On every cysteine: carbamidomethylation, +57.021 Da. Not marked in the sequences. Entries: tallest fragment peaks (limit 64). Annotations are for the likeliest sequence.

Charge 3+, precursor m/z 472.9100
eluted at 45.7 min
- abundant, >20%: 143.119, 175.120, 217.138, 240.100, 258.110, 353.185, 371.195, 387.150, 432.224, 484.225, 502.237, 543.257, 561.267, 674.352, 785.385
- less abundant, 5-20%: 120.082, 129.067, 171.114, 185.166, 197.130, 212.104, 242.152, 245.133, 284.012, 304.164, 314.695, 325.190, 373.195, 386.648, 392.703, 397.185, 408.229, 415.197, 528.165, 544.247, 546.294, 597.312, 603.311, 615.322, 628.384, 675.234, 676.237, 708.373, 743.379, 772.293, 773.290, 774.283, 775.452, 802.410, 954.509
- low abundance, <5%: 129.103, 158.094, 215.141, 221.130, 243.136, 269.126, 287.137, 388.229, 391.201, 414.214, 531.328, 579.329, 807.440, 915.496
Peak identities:
| m/z | ion |
|---|---|
| 175.120 | y1 +R |
| 304.164 | y2 +E |
| 432.224 | y3 +Q |
| 561.267 | y4 +E |
| 674.352 | y5 +I |
| 802.410 | y6 +Q |
| 915.496 | y7 +L |
| 258.110 | b2 +EQ |
| 371.195 | b3 +I |
| 502.237 | b4 +M |
| 615.322 | b5 +L |
| 743.379 | b6 +Q |
| 158.094 | y1-NH3 |
| 287.137 | y2-NH3 |
| 414.214 | y3-H2O |
| 415.197 | y3-NH3 |
| 543.257 | y4-H2O |
| 785.385 | y6-NH3 |
| 392.703 | y6-H2O²⁺ |
| 240.100 | b2-H2O |
| 353.185 | b3-H2O |
| 484.225 | b4-H2O |
| 597.312 | b5-H2O |
| 215.141 | int(IE-CO) |
| 217.138 | int(IM-CO) |
| 242.152 | int(QI) |
| 243.136 | int(IE) |
| 245.133 | int(IM) |
| 373.195 | int(QIM) |
Likeliest peptide: EQIMLQIEQER
Reliability: probable, 90%
PTMs: none; Theoretical neutral mass: 1415.7079 Da; Protein's organism: Homo sapiens; Precursor neutral mass: 1415.708 Da; Residues whose order the peaks leave open: E1-Q2

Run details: This sample is of Homo sapiens origin. Digestion: trypsin. Precursor fragmentation: HCD.